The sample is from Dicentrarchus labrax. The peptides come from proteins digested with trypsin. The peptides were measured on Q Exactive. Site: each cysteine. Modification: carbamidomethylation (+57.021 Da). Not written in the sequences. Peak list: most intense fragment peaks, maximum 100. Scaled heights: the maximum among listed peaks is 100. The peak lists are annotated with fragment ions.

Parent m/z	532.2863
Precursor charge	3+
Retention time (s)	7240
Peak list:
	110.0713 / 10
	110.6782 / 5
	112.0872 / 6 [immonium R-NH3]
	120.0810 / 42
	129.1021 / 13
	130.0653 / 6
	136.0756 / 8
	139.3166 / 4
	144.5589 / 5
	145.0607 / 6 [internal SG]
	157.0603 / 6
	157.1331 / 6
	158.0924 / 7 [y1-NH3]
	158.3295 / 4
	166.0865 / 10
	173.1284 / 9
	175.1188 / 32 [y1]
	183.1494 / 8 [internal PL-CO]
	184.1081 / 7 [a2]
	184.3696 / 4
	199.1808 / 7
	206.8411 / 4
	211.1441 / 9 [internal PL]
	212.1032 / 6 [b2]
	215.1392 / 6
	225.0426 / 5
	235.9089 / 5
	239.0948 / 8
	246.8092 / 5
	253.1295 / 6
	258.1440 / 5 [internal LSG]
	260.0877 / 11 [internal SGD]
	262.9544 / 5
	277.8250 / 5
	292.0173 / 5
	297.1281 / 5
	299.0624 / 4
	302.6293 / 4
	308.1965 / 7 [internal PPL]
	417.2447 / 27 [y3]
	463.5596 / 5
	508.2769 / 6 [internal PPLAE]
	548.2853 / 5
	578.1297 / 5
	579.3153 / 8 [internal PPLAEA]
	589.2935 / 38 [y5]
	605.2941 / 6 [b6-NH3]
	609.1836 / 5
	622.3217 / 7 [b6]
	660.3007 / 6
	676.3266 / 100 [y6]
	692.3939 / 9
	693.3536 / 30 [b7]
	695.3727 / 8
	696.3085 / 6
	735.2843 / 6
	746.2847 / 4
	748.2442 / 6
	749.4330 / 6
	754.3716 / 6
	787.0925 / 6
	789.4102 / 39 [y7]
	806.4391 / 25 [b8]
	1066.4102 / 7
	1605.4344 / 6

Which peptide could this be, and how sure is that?
NPPLAEALLSGDLER
Estimated confidence: 99%

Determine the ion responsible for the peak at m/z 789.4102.
Peak at m/z 789.4102, assigned y7: the last 7 residues (LSGDLER), charge 1+.

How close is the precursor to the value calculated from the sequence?
Error in ppm: +0.5 (calculated m/z 532.2860).